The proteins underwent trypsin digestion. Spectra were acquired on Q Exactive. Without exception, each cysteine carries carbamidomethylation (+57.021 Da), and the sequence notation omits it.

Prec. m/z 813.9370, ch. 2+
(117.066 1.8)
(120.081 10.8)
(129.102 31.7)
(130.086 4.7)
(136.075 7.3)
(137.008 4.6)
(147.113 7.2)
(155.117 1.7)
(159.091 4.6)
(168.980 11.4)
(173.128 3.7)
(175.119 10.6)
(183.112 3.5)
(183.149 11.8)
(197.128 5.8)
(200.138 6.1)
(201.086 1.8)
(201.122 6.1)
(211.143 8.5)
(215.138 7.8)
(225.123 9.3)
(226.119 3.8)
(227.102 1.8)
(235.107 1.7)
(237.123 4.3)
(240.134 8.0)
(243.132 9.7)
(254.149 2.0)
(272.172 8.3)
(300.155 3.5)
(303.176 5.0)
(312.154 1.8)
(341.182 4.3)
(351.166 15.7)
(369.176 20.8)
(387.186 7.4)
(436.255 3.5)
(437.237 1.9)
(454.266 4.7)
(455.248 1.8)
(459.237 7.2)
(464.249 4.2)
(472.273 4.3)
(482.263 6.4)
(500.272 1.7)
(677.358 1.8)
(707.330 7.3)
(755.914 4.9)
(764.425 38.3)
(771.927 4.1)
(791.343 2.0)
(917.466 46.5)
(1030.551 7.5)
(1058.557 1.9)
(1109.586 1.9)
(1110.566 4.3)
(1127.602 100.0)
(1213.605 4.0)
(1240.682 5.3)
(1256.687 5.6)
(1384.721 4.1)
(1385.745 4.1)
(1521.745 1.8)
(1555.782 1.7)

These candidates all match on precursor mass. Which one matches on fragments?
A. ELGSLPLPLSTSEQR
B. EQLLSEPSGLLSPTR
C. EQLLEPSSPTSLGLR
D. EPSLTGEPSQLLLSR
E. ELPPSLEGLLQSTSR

A

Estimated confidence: near certain
Annotation: 1127.60 y10, 917.47 y8, 369.18 b4-H2O, 183.15 int LP-CO, 175.12 y1, 243.13 b2, 225.12 b2-H2O, 211.14 int LP, 215.14 a2, 1030.55 y9, 387.19 b4, 707.33 y6, 459.24 y8++, 482.26 b5-H2O, 201.12 int SL, 1240.68 y11, 303.18 y2, 1110.57 y10-NH3, 472.27 a5, 173.13 int SL-CO, 300.16 b3, 183.11 int SL-H2O, 1109.59 y10-H2O, 500.27 b5